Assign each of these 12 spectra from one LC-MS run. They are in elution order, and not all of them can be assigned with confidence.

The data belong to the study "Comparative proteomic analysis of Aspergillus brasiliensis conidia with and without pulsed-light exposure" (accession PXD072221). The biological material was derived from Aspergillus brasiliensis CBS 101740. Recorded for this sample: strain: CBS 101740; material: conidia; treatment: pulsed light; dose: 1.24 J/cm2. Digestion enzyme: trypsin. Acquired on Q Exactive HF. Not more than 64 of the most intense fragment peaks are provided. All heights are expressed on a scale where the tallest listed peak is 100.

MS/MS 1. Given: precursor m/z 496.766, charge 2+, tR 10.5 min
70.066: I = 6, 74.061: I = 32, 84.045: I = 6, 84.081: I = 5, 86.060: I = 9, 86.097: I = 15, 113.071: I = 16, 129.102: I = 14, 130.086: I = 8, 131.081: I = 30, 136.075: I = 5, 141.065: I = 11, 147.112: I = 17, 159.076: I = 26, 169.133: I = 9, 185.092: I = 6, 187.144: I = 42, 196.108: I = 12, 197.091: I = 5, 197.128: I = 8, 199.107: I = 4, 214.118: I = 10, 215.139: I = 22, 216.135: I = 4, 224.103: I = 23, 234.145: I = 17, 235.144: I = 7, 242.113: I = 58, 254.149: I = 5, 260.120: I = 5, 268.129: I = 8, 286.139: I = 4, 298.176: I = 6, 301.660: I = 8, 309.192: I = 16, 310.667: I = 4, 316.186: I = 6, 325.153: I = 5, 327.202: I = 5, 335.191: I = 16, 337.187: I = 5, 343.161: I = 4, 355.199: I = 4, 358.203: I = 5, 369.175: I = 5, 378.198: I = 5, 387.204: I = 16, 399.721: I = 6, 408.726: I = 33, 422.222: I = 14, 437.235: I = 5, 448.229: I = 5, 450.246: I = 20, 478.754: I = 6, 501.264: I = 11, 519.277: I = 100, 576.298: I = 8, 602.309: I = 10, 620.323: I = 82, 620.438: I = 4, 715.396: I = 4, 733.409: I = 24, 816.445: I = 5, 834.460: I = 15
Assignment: SAETLISGSK [about even] or SATELISGSK [less likely]
The order of two neighbouring residues is in doubt.
Measured neutral mass: 991.517 Da
Labelled peaks (top candidate):
74.061 → T immonium
84.045 → E-18 immonium
84.081 → K-17 immonium
86.097 → L/I immonium
129.102 → y1-18
130.086 → y1-17
131.081 → a2
141.065 → b2-18
147.112 → y1
159.076 → b2
216.135 → y2-18
234.145 → y2
378.198 → y4
408.726 → y8-18^2
816.445 → y8-18
834.460 → y8

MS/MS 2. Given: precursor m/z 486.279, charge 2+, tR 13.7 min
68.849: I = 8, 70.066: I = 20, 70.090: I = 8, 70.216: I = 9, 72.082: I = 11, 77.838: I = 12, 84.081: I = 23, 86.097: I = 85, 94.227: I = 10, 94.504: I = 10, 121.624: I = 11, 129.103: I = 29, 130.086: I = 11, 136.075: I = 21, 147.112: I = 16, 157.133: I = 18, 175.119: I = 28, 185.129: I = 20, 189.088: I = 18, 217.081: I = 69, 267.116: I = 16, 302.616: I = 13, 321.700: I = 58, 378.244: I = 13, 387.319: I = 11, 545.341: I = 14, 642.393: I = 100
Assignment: SEIPLKER [more likely than not]
Measured neutral mass: 970.543 Da
Labelled peaks:
70.066 → P immonium
84.081 → K-17 immonium
86.097 → L/I immonium
175.119 → y1
189.088 → a2
217.081 → b2
321.700 → y5^2
378.244 → y6^2
545.341 → y4
642.393 → y5

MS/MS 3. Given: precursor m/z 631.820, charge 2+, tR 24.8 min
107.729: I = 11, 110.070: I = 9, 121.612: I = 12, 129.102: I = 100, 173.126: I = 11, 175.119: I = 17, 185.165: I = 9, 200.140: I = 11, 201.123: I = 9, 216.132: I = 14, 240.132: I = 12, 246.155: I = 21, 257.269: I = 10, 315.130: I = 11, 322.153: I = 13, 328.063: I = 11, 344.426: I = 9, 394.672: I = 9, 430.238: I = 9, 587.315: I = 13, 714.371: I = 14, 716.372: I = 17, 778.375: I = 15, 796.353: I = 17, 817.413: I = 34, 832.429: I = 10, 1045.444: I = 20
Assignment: SITAGVM(+15.99)HKM(+15.99)R [highly likely] or TGSSITEGIGQGR [less likely]
Different peptides fit this precursor.
Modified residues: oxidation on M7 and oxidation on M10; Molecular formula: C51H91N17O16S2; Theoretical neutral mass: 1261.6271 Da; Species: Aspergillus brasiliensis; Measured neutral mass: 1261.625 Da; Residues whose order the peaks leave open: S1-I2, T3-K9
Labelled peaks (top candidate):
110.070 → H immonium
173.126 → a2
175.119 → y1
201.123 → b2
322.153 → y2

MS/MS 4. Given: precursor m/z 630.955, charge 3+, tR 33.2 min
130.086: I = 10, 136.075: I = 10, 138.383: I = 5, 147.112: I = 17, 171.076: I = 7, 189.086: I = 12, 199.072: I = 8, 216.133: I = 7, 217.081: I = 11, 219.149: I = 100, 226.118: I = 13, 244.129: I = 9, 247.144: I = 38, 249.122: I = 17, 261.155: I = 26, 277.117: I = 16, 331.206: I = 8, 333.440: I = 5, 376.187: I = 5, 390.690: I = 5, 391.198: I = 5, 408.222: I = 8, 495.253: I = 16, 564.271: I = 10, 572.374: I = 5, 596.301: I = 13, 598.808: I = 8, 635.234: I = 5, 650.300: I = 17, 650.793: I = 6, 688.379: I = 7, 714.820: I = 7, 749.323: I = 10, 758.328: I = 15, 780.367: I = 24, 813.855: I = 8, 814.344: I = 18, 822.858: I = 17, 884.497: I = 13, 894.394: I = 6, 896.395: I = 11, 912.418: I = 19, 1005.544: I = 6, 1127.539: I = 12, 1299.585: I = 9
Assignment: not identified
Measured neutral mass: 1889.843 Da

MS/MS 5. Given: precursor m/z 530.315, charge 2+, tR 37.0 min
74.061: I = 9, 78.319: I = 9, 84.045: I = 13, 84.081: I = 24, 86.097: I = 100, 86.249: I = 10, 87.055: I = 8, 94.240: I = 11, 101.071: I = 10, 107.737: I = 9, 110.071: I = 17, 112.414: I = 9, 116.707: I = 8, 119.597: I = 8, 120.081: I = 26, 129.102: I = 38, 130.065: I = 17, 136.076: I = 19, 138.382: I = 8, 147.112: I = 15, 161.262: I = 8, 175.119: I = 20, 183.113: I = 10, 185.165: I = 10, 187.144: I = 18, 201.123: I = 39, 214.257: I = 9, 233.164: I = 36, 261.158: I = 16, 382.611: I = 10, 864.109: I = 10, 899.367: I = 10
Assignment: no confident match
Measured neutral mass: 1058.615 Da

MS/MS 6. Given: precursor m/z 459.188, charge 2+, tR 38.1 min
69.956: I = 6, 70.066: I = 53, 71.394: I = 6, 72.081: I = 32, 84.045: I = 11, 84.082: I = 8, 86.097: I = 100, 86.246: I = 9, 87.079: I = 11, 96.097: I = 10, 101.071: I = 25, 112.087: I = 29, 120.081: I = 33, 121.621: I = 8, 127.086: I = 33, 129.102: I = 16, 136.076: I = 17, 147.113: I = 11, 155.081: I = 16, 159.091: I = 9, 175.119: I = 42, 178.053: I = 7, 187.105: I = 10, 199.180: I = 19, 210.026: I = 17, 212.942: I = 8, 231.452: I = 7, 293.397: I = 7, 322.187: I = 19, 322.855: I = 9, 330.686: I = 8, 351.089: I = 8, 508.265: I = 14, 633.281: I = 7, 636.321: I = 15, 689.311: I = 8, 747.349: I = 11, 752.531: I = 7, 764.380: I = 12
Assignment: no peptide assigned
Measured neutral mass: 916.361 Da

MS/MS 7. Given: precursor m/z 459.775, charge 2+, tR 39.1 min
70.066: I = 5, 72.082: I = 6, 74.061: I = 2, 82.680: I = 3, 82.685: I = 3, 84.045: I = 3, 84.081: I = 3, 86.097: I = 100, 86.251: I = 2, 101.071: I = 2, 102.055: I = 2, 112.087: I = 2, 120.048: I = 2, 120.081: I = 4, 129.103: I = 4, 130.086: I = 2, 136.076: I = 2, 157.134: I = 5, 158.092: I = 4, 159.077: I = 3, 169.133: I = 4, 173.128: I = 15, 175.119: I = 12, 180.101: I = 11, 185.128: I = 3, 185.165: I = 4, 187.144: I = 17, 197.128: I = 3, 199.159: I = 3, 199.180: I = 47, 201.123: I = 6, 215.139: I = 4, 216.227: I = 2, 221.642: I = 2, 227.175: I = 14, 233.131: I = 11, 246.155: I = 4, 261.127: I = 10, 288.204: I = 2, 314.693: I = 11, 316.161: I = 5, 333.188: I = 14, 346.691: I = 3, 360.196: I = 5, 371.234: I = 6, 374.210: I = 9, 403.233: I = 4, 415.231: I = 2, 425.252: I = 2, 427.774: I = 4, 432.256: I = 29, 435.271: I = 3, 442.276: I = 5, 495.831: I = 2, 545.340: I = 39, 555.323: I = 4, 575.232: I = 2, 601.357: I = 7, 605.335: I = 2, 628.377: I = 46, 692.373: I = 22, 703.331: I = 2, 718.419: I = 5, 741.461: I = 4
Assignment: ILM(+15.99)EKIR [about even]
Measured neutral mass: 917.535 Da
Labelled peaks:
84.045 → E-18 immonium
84.081 → K-17 immonium
86.097 → L/I immonium
102.055 → E immonium
112.087 → R-17 immonium
158.092 → y1-17
175.119 → y1
199.180 → a2
227.175 → b2
233.131 → int. LM(+15.99)-28
261.127 → int. LM(+15.99)
288.204 → y2
314.693 → y5-64^2
346.691 → y5^2
371.234 → y6-64^2
374.210 → b3
403.233 → y6^2
427.774 → p-64^2
545.340 → y4
628.377 → y5-64
692.373 → y5
741.461 → y6-64

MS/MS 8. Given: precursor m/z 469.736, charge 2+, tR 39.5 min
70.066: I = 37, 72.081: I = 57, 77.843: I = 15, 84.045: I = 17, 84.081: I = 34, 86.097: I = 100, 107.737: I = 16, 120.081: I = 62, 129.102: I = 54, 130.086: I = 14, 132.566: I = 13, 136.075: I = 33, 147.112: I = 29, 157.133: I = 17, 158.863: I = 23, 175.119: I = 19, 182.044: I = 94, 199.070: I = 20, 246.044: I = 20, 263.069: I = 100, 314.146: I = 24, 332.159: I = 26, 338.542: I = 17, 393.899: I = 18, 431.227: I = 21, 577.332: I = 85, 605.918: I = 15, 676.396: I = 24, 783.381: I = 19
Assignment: DM(+15.99)VPSFVK [more likely than not]
Measured neutral mass: 937.457 Da
Labelled peaks:
70.066 → P immonium
72.081 → V immonium
84.081 → K-17 immonium
120.081 → F immonium
129.102 → y1-18
130.086 → y1-17
147.112 → y1
199.070 → b2-64
263.069 → b2
332.159 → int. PSF
431.227 → int. VPSF
577.332 → y5
676.396 → y6

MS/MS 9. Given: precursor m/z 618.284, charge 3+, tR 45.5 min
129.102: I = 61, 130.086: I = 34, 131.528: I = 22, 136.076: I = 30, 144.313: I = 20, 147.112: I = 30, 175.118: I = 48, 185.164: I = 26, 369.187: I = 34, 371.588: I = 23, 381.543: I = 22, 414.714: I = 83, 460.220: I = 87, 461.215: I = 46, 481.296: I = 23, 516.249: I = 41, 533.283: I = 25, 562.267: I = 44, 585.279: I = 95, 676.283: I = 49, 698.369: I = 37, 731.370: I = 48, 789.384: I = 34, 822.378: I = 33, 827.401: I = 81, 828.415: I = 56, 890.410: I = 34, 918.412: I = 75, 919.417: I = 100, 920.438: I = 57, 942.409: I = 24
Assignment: unknown
Measured neutral mass: 1851.830 Da

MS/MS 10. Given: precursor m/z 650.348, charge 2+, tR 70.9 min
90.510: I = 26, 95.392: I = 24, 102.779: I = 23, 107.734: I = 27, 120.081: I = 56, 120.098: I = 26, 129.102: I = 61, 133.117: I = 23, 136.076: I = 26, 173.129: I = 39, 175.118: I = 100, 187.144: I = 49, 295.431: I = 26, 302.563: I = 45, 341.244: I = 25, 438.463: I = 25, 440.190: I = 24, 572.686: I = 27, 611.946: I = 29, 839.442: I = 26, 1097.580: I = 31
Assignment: no confident match
Measured neutral mass: 1298.681 Da

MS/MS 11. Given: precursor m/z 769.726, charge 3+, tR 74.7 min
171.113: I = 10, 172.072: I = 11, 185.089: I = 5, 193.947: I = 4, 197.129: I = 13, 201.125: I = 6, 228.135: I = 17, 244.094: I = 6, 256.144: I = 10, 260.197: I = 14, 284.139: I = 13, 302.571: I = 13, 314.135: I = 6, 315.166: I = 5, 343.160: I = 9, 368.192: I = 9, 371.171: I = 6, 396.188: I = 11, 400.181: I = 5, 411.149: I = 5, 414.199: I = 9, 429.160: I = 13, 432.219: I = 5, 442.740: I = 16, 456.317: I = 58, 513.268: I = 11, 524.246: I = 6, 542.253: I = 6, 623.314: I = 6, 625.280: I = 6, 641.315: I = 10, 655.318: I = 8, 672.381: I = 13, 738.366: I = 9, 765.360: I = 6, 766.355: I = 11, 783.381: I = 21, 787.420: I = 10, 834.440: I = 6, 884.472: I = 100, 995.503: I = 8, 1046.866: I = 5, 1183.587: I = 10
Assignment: none found
Measured neutral mass: 2306.156 Da

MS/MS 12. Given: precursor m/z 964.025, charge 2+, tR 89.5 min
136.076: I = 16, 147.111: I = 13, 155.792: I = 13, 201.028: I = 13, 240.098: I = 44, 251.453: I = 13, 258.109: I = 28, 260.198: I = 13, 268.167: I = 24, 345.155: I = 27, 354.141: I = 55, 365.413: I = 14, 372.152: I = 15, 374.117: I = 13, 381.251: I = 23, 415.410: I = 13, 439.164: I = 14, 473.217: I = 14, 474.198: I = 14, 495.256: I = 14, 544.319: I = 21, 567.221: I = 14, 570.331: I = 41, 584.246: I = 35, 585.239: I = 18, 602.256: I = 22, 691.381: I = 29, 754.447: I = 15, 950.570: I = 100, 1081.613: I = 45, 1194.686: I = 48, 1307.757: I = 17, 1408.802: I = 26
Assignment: unidentified
Measured neutral mass: 1926.035 Da